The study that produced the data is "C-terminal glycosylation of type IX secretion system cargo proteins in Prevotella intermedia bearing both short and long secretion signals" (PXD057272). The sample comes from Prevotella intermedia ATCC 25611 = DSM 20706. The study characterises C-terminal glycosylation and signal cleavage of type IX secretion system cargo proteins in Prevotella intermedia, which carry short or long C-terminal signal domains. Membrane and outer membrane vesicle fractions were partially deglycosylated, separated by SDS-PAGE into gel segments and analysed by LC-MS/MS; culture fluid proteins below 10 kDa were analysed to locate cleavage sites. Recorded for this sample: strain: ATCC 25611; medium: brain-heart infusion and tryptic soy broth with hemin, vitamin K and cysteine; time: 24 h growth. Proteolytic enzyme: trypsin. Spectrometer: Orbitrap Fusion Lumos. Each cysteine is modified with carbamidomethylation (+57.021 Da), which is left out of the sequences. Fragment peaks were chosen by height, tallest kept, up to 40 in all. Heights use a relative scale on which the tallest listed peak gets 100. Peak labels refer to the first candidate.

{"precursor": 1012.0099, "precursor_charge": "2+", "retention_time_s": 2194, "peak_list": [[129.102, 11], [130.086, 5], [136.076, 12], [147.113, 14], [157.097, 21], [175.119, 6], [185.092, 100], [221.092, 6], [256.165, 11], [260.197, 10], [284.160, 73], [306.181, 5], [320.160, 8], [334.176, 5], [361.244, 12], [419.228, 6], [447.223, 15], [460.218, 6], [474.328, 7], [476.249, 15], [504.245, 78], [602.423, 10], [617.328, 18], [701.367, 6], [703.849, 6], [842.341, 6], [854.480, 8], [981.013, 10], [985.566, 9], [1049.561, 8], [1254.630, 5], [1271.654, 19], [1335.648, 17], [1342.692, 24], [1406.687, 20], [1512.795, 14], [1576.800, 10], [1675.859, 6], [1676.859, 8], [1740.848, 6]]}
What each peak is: [(147.113, "y1"), (260.197, "y2"), (361.244, "y3"), (474.328, "y4"), (602.423, "y5"), (1049.561, "y9"), (1335.648, "y12"), (1406.687, "y13"), (703.849, "y13++"), (1576.800, "y15"), (185.092, "b2"), (284.160, "b3"), (447.223, "b4"), (504.245, "b5"), (617.328, "b6"), (129.102, "y1-H2O"), (130.086, "y1-NH3"), (985.566, "y9-CH4SO"), (1271.654, "y12-CH4SO"), (1342.692, "y13-CH4SO"), (1512.795, "y15-CH4SO"), (1675.859, "y16-CH4SO"), (157.097, "a2"), (256.165, "a3"), (419.228, "a4"), (476.249, "a5"), (221.092, "internal YG"), (320.160, "internal VYG"), (334.176, "internal YGI"), (136.076, "immonium Y"), (1676.859, "y16-CH4SO iso1")]
Peptide: SPVYGIAGNDGM[Oxidation]NEKLTIK
Confidence in the match: 99%
Error: -1.9 ppm
Explained intensity: 91%
Bonds covered: 12 of 18
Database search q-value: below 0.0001
Measured neutral mass: 2022.005 Da
Stretches of unproven order: S1-P2, G8-D10, G11-E14